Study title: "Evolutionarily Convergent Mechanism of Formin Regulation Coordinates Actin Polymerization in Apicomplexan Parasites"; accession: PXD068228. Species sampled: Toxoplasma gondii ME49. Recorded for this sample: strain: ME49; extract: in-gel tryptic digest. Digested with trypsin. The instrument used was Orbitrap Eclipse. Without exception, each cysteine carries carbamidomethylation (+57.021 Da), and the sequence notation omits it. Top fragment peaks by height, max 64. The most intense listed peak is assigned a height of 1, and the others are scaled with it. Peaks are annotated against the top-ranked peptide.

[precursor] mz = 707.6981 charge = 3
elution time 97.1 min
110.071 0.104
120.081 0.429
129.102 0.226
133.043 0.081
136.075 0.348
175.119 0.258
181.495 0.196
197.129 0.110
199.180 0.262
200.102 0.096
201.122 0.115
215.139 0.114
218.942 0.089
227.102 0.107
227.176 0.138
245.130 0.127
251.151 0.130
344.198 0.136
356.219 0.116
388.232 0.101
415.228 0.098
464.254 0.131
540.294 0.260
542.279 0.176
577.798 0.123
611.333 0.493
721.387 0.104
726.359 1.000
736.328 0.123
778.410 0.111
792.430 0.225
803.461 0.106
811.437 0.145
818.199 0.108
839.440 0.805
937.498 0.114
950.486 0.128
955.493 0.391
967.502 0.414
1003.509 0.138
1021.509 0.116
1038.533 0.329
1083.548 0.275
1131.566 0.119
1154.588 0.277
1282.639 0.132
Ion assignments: y1+ +R = 175.12, y4+ +FFA = 540.29, y5+ +A = 611.33, y6+ +D = 726.36, y7+ +I = 839.44, y8+ +Q = 967.50, y9+ +A = 1038.53, b2+ +LL = 227.18, b3+ +E = 356.22, b6+ +LHD = 721.39, b7+ +A = 792.43, b8+ +Y = 955.49, b9+ +Q = 1083.55, b9++ = 542.28, b10+ +A = 1154.59, b10++ = 577.80, b11+ +Q = 1282.64, y9-NH3+ = 1021.51, a2+ = 199.18, internal-QA = 200.10, internal-LH = 251.15, Imm-H = 110.07, Imm-F = 120.08, Imm-Y = 136.08
Top candidate: LLELHDAYQAQIDAFFAR, 99%
Modified residues: none | Calculated mass: 2120.0691 Da | Precursor error: +1.6 ppm | Measured neutral mass: 2120.072 Da